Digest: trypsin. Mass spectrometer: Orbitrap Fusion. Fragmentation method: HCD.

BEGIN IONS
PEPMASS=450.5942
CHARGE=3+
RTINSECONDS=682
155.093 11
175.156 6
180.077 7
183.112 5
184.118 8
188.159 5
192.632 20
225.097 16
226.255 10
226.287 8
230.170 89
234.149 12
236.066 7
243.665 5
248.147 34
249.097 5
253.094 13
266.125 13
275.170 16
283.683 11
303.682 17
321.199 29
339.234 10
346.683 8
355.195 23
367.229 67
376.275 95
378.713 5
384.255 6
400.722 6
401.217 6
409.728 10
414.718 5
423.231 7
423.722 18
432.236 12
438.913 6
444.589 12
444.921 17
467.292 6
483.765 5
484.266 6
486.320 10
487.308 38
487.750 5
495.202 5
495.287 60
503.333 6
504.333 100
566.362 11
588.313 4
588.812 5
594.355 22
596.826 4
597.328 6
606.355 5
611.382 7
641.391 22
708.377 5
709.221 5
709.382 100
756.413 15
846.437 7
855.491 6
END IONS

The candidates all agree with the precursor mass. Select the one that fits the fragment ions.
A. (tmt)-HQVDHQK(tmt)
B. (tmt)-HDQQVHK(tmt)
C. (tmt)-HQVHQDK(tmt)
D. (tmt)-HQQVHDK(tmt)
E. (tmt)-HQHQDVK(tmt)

Answer: A, (tmt)-HQVDHQK(tmt). Looking at matched b and y ions, we get 17 for A, 4 for B, 10 for C, 7 for D and 7 for E.

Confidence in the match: 99%
Matched peaks: 184.118 b1^2+, 225.097 internal DH-CO, 230.170 tag ion, 248.147 b2^2+, 253.094 internal DH, 266.125 internal HQ, 321.199 y3^2+, 339.234 a1, 346.683 b4-NH3^2+, 355.195 b4^2+, 367.229 b1, 376.275 y1, 378.713 y4^2+, 414.718 b5-H2O^2+, 423.722 b5^2+, 444.589 prec-H2O^3+, 444.921 prec-NH3^3+, 467.292 a2, 483.765 y6-NH3^2+, 484.266 y6-NH3^2+ M+1, 486.320 y2-H2O, 487.308 y2-NH3, 487.750 b6^2+, 495.287 b2, 504.333 y2, 566.362 a3, 594.355 b3, 641.391 y3, 709.382 b4, 756.413 y4, 846.437 b5, 855.491 y5